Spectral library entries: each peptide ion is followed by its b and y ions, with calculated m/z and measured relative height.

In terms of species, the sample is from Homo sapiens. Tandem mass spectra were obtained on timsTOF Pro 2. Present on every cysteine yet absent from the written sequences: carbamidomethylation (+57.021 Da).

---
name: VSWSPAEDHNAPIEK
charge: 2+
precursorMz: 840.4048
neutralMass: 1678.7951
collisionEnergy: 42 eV
ions:
- [276.155, 61, "y2"]
- [373.187, 24, "b3"]
- [389.239, 25, "y3"]
- [460.219, 48, "b4"]
- [486.292, 64, "y4"]
- [557.329, 34, "y5"]
- [628.309, 24, "b6"]
- [671.372, 100, "y6"]
- [757.352, 39, "b7"]
- [808.431, 64, "y7"]
- [872.378, 28, "b8"]
- [923.458, 33, "y8"]
- [1052.501, 35, "y9"]
- [1123.480, 34, "b10"]
- [1123.538, 31, "y10"]
- [1194.517, 43, "b11"]
- [1220.591, 24, "y11"]
- [1307.623, 46, "y12"]
- [1533.697, 49, "b14"]

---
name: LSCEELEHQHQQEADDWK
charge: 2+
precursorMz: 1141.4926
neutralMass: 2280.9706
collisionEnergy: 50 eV
ions:
- [333.192, 100, "y2"]
- [448.219, 75, "y3"]
- [732.323, 49, "b6"]
- [763.326, 47, "y6"]
- [891.384, 56, "y7"]
- [1019.443, 55, "y8"]
- [1156.502, 95, "y9"]
- [1550.662, 34, "y12"]

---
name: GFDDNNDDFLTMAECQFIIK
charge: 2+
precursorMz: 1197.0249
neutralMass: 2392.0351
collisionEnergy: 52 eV
ions:
- [520.349, 55, "y4"]
- [648.408, 55, "y5"]
- [778.264, 100, "b7"]
- [808.439, 70, "y6"]
- [893.291, 45, "b8"]
- [937.481, 47, "y7"]
- [1008.518, 31, "y8"]
- [1139.559, 40, "y9"]
- [1240.606, 48, "y10"]
- [1500.759, 37, "y12"]